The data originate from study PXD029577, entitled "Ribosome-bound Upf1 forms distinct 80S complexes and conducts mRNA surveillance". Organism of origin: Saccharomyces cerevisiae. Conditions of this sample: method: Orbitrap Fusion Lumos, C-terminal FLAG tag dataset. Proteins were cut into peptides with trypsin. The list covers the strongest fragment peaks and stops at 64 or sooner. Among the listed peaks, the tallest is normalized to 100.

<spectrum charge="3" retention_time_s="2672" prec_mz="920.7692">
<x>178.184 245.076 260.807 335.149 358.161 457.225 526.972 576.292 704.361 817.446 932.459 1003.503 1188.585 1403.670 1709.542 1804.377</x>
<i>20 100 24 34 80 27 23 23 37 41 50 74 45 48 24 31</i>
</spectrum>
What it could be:
1. DEIVLSGNSVEDVSQNAADLQQIC(cam)R (90%)
Modified residues: carbamidomethylation on C24
Molecular formula: C112H186N34O45S
Theoretical neutral mass: 2759.3032 Da
Mass error: -6.3 ppm
Order taken from the database: D1-E2, L5-V13, S14-Q15, N16-A17, Q22-I23, C24-R25
Peak labels: y2 = 335.149, y4 = 576.292, y5 = 704.361, y6 = 817.446, y7 = 932.459, y8 = 1003.503, y10 = 1188.585, y12 = 1403.670, b2 = 245.076, b3 = 358.161, b4 = 457.225